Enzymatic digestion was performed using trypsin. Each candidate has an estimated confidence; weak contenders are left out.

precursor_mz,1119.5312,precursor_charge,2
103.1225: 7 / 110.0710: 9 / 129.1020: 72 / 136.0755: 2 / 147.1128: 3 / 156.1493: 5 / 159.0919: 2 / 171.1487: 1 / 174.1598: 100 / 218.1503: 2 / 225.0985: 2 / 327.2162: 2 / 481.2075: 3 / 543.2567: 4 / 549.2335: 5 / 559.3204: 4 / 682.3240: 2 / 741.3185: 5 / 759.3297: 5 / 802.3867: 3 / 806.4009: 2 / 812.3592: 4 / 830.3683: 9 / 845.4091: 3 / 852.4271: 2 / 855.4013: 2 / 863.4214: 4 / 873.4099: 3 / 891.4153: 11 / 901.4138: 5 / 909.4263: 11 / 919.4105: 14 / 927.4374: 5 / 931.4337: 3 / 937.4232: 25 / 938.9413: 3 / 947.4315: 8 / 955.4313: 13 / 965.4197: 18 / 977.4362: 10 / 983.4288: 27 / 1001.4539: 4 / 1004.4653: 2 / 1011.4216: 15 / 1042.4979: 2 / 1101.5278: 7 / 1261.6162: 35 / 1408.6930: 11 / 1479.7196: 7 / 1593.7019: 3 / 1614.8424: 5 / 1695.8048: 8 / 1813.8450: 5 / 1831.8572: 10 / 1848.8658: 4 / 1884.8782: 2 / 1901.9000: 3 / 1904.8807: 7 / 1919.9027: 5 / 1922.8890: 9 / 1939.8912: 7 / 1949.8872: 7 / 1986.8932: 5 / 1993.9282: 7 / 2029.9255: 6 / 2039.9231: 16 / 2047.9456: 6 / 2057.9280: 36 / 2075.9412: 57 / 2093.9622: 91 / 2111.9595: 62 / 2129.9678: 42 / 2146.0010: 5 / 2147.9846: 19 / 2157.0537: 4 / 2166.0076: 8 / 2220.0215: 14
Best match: ELYHSEAFPTNFQDLEAAR
Estimated probability: 70%
Competing matches: none close
Precursor neutral mass: 2237.048 Da
Annotation: 559.3204: y5, 1261.6162: y11, 1408.6930: y12, 1479.7196: y13, 1695.8048: y15, 543.2567: b4, 759.3297: b6, 830.3683: b7, 977.4362: b8, 741.3185: b6-H2O, 812.3592: b7-H2O, 110.0710: imm. H, 136.0755: imm. Y